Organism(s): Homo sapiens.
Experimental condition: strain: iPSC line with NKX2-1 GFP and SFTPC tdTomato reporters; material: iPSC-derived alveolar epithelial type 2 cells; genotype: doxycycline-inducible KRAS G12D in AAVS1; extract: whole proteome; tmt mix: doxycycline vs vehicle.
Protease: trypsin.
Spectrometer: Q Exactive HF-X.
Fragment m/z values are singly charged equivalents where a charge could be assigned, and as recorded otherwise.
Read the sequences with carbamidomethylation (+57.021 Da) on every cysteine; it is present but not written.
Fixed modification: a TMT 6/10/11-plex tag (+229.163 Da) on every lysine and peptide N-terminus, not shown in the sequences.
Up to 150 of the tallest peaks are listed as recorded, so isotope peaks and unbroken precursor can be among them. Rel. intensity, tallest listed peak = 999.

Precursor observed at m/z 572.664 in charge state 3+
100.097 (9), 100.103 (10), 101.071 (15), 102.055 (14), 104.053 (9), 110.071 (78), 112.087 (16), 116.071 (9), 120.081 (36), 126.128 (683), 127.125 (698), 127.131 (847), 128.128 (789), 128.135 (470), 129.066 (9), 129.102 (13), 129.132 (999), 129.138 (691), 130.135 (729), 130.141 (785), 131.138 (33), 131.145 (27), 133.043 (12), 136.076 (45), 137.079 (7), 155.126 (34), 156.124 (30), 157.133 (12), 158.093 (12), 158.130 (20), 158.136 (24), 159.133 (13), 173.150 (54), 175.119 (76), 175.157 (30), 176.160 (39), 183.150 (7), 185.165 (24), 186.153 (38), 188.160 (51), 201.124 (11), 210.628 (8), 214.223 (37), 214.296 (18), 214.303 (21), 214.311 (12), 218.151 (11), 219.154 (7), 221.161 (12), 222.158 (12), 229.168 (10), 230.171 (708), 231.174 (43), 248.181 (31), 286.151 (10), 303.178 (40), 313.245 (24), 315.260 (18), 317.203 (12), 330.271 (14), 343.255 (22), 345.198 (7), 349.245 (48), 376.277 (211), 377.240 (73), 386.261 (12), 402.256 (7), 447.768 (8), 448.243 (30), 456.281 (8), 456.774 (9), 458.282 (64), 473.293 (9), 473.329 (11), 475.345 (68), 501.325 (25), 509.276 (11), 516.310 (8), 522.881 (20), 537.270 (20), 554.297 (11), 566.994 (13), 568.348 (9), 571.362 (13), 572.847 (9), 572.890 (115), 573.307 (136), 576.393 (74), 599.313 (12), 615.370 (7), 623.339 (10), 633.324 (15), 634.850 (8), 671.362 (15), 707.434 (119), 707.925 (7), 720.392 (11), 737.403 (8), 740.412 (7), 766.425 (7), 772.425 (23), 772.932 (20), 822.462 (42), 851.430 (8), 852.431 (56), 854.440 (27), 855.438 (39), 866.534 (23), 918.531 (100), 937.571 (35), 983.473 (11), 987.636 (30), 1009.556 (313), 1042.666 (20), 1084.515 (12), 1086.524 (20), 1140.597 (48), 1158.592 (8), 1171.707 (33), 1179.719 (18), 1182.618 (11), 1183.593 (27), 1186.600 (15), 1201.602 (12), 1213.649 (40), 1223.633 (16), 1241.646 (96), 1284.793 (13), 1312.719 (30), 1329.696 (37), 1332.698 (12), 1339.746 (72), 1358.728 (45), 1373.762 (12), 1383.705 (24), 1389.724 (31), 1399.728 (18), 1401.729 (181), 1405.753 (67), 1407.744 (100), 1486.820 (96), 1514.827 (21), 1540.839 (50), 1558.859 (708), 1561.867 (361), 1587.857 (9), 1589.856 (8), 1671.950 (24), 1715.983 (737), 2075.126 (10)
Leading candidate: FCKDMTVK 0.99
Mods: only the fixed ones | Theoretical neutral mass: 1714.9719 Da | Share of listed intensity explained: 71% | Bond coverage: 7 of 7 | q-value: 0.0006 | Source protein: Fructose-2,6-bisphosphatase TIGAR (TIGAR, Q9NQ88) | Residues: 75-82 | Species: Homo sapiens
Identified fragments: M immonium = 104.053 | F immonium = 120.081 | tag reporter = 126.128 | tag reporter = 127.125 | tag reporter = 127.131 | tag reporter = 128.128 | tag reporter = 128.135 | tag reporter = 129.132 | tag reporter = 129.138 | tag reporter = 130.135 | tag reporter = 130.141 | tag reporter = 131.138 | tag reporter = 131.145 | C(cam) immonium = 133.043 | cleaved tag = 230.171 | cleaved tag iso1 = 231.174 | a1 = 349.245 | y1 = 376.277 | b1 = 377.240 | b3++ = 447.768 | y2 = 475.345 | a2 = 509.276 | b2 = 537.270 | parent-NH3+++ = 566.994 | y3 = 576.393 | CKD internal = 633.324 | y4 = 707.434 | y5 = 822.462 | a3 = 866.534 | b4 = 1009.556 | b5 = 1140.597 | y6 = 1179.719 | a6 = 1213.649 | b6-H2O = 1223.633 | b6 = 1241.646 | y7 = 1339.746 | parent = 1715.983